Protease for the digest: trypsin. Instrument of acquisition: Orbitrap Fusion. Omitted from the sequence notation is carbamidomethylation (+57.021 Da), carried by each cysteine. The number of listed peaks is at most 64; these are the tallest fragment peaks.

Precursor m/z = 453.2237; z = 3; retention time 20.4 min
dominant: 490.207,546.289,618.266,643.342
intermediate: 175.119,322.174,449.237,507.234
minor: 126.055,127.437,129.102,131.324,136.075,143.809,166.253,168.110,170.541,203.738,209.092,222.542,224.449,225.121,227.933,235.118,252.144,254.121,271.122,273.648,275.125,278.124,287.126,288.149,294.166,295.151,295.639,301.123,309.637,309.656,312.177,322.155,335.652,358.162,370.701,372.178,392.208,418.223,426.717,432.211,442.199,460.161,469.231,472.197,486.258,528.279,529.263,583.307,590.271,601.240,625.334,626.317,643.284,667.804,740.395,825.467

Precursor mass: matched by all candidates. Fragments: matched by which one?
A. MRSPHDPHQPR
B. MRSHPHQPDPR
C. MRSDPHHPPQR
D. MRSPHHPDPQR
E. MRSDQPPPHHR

E - MRSDQPPPHHR. b and y ion matches: 2 for A, 2 for B, 3 for C, 2 for D and 15 for E.

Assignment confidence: secure
Assignments: 618.266 -> b5, 546.289 -> y4, 490.207 -> b4, 643.342 -> y5, 175.119 -> y1, 449.237 -> y3, 322.174 -> y5++, 309.637 -> b5++, 601.240 -> b5-NH3, 312.177 -> y2, 529.263 -> y4-NH3, 295.151 -> y2-NH3, 590.271 -> a5, 740.395 -> y6, 271.122 -> b2-NH3, 273.648 -> y4++, 235.118 -> internal PH, 370.701 -> y6++, 225.121 -> y3++, 288.149 -> b2, 432.211 -> y3-NH3, 469.231 -> internal PPHH, 626.317 -> y5-NH3, 472.197 -> b4-H2O, 275.125 -> internal HH, 301.123 -> b5-NH3++, 294.166 -> y2-H2O, 372.178 -> internal PHH, 358.162 -> b6++, 528.279 -> y4-H2O